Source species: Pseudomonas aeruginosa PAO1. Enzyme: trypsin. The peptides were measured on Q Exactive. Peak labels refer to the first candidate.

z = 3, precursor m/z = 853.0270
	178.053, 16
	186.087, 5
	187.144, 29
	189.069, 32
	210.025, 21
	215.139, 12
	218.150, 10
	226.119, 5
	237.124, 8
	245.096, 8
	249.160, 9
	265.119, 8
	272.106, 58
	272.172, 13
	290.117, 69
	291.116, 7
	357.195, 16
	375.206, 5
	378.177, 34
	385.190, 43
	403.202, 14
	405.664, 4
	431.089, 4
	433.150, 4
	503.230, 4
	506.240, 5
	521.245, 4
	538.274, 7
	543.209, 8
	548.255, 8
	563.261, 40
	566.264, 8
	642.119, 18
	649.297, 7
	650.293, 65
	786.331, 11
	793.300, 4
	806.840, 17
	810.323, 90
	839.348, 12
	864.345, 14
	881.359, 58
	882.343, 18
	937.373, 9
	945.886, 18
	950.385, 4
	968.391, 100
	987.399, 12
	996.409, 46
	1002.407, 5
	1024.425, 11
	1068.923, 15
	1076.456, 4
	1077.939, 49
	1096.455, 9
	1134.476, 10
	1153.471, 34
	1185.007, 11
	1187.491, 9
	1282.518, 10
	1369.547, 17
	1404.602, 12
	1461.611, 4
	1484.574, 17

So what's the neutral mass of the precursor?
2556.059 Da, which is the difference m/z − 1.00728 multiplied by 3.

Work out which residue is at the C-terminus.
K (lysine).

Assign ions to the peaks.
218.150	y_2
378.177	y_3
506.240	y_4
563.261	y_5
650.293	y_6
810.323	y_7
405.664	y_7^2
881.359	y_8
968.391	y_9
1096.455	y_10
1153.471	y_11
1282.518	y_12
1369.547	y_13
1484.574	y_14
806.840	y_15^2
864.345	y_16^2
945.886	y_17^2
996.409	y_18^2
1077.939	y_19^2
1134.476	y_20^2
1185.007	y_21^2
189.069	b_2
290.117	b_3
403.202	b_4
566.264	b_5
1404.602	b_12
1461.611	b_13
793.300	y_7-NH3
950.385	y_9-H2O
937.373	y_17-NH3^2
987.399	y_18-H2O^2
1068.923	y_19-H2O^2
272.106	b_3-H2O
385.190	b_4-H2O
548.255	b_5-H2O
649.297	b_6-H2O
786.331	b_14-H2O^2
375.206	a_4
186.087	internal-GQ
187.144	internal-TL-CO
215.139	internal-TL
237.124	internal-YT-CO
265.119	internal-YT
433.150	internal-C[+57.0215]SGQ
543.209	internal-YTYD

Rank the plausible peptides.
GMTLYTYDKDSEGQSAC[+57.0215]SGQC[+57.0215]AK, confident

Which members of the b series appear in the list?
b2, b3, b4, b5, b12 and b13.

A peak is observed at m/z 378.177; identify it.
At m/z 378.177: y_3, corresponding to the last 3 residues (CAK), charge 1+.

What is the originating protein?
Lipoprotein (PA5359, Q9HTJ9), residues 64 to 86.